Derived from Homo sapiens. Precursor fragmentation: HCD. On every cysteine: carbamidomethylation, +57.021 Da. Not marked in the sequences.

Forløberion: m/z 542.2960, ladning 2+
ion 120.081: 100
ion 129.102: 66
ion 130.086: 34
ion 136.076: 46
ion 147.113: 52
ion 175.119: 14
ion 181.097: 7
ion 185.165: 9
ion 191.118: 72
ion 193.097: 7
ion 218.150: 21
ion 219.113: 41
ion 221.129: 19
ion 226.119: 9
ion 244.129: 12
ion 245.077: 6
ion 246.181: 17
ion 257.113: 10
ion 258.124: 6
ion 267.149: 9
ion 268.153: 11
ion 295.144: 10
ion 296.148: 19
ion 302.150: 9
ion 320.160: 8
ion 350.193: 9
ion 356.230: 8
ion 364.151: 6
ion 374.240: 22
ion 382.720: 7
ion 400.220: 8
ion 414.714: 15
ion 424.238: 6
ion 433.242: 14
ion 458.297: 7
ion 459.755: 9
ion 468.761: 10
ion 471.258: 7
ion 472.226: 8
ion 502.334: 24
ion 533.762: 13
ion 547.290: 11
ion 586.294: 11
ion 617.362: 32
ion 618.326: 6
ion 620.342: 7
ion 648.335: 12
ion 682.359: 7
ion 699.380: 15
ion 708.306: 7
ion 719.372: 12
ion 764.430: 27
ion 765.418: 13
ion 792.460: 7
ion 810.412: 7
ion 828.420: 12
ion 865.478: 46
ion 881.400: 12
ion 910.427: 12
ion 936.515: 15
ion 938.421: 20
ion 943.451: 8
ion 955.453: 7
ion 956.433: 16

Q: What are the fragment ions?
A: y(1) (147.11), y(2) (218.15), y(4) (374.24), y(5) (502.33), y(6) (617.36), y(7) (764.43), y(7) 2+ (382.72), y(8) (865.48), y(8) 2+ (433.24), y(9) (936.52), y(9) 2+ (468.76), b(2) (219.11), b(3) (320.16), y(1)-H2O (129.10), y(1)-NH3 (130.09), y(4)-H2O (356.23), y(8)-H2O 2+ (424.24), y(9)-H2O 2+ (459.76), b(3)-H2O (302.15), a(2) (191.12), internal-DK (244.13), internal-TFD (364.15), internal-DKGV (400.22), imm(F) (120.08)

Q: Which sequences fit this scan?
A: FATFDKGVAK
Conf.: 99%

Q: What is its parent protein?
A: Calsequestrin-2 (CASQ2, O14958), residues 196 to 205.

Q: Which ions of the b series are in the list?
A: b2 and b3.